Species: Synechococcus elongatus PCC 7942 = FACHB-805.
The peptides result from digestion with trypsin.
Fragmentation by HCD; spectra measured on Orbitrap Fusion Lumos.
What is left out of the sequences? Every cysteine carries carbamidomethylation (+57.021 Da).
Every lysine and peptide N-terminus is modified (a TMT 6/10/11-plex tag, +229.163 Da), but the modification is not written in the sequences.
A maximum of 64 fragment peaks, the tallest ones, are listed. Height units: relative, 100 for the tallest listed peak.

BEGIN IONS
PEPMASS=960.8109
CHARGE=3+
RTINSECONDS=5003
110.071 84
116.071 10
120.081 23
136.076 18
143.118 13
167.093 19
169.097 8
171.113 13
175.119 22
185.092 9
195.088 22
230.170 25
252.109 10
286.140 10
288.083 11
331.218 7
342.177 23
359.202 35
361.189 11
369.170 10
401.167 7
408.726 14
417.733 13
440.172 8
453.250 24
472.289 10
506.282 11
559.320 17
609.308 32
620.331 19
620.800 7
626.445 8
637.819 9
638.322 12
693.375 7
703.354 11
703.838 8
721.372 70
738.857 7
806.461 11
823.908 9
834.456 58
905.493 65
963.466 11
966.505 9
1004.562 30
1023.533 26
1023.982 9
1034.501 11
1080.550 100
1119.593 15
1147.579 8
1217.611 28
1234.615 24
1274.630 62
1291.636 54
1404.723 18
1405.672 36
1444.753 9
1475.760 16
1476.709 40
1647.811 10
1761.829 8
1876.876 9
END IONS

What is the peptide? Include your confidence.
EFNTIAVDDGIAMGHGGMLYSLPSR, firm, 98%

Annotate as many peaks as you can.
110.071 = imm. H | 120.081 = imm. F | 136.076 = imm. Y | 143.118 = int(AV-CO) | 167.093 = int(GH-CO) | 171.113 = int(AV) | 175.119 = y1 | 185.092 = int(PS) | 195.088 = int(GH) | 230.170 = tag ion | 252.109 = int(GHG) | 286.140 = int(AVD) | 288.083 = int(DDG) | 331.218 = a1 | 342.177 = y3-NH3 | 401.167 = int(AVDD) | 472.289 = y4 | 506.282 = b2 | 559.320 = y5 | 609.308 = y11++ | 637.819 = y12++ | 638.322 = y12++ M+1 | 693.375 = a4 | 721.372 = b4 | 738.857 = y14++ | 806.461 = a5 | 823.908 = y16++ | 834.456 = b5 | 905.493 = b6 | 966.505 = y8 | 1004.562 = b7 | 1023.533 = y9 | 1023.982 = y20++ | 1080.550 = y10 | 1119.593 = b8 | 1217.611 = y11 | 1234.615 = b9 | 1274.630 = y12 | 1291.636 = b10 | 1404.723 = b11 | 1405.672 = y13 | 1475.760 = b12 | 1476.709 = y14 | 1761.829 = y17 | 1876.876 = y18

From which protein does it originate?
Dihydroxy-acid dehydratase (ilvD, Q31QL1), residues 73 to 97.